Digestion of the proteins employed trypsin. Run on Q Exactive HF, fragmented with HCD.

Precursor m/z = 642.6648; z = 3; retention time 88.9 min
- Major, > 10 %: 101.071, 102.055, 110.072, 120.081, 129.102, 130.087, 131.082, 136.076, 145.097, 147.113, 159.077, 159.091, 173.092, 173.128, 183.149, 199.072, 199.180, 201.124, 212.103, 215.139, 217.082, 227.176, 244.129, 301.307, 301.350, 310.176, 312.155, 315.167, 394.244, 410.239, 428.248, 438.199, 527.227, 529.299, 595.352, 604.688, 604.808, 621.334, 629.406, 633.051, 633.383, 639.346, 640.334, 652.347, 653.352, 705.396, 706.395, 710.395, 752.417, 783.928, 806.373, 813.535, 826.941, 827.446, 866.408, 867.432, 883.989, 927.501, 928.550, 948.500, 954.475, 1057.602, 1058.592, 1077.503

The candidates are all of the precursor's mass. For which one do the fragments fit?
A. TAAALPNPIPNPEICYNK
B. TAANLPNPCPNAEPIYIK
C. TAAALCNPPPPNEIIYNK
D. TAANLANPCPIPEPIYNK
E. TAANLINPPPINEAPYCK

Select A (TAAALPNPIPNPEICYNK). Count of matched b and y ions: 10 for A, 3 for B, 6 for C, 4 for D and 3 for E.

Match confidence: almost certain
Fragment annotation:
102.055,imm(E)
129.102,y1-H2O
130.087,y1-NH3
131.082,y2²⁺
136.076,imm(Y)
145.097,a2
147.113,y1
173.092,b2
244.129,b3
315.167,b4
410.239,b5-H2O
428.248,b5
438.199,int(PNPE)
527.227,y4
621.334,b7-H2O
639.346,b7
866.408,y7
1077.503,y9